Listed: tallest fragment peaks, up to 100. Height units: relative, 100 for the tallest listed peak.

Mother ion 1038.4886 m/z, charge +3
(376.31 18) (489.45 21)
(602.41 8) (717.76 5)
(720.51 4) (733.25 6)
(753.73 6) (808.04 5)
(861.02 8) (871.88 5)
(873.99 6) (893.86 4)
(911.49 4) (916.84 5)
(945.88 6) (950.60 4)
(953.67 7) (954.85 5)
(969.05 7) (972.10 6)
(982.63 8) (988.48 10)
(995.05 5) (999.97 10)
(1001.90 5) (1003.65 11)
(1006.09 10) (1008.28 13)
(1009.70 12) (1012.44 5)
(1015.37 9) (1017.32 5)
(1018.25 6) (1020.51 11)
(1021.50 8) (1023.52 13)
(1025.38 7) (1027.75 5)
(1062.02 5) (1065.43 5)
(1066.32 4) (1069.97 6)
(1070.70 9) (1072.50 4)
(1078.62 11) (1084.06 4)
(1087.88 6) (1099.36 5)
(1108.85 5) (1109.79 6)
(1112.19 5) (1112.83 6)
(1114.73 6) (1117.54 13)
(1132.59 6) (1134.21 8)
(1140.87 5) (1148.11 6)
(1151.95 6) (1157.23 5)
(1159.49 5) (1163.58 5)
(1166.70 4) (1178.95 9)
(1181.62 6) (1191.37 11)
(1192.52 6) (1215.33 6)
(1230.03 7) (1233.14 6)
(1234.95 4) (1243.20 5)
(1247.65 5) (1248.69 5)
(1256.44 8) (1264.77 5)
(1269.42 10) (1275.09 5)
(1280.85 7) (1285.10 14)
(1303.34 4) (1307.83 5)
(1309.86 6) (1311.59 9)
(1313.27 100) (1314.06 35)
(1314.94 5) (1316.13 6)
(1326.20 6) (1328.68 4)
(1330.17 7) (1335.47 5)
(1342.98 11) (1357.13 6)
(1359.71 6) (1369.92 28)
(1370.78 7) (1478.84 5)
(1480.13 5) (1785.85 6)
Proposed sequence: [+42.0106]-ADFDEIYEEEEDEERALEEQLLK[+229.1629] (confidence 99%)
Modified residues: acetylation on the N-terminus and a TMT 6/10/11-plex tag on K23
Molecular formula: C132[13C]4H206N29[15N]O53
Calculated monoisotopic mass: 3112.4451 Da
Bonds covered: 8 of 22
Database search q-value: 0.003
Protein: Cysteine-rich hydrophobic domain-containing protein 2 (CHIC2, Q9UKJ5)
Protein positions: 2-24
Protein's organism: Homo sapiens
Observed mass: 3112.444 Da
Stretches of unproven order: A1-I6, E9-E14, R15-L17, E18-Q20
Matched peaks: {"376.31": "y1", "489.45": "y2", "602.41": "y3", "733.25": "b6", "988.48": "y6", "1025.38": "b8", "1109.79": "y16^2+", "1191.37": "y17^2+", "1313.27": "b21^2+", "1369.92": "y20^2+ or b22^2+", "1785.85": "b14"}

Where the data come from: The sample was obtained from Homo sapiens. The protease used was trypsin. Recorded with CID fragmentation (instrument: Orbitrap Fusion Lumos). MS2 resolution: low (0.5 m/z tolerance).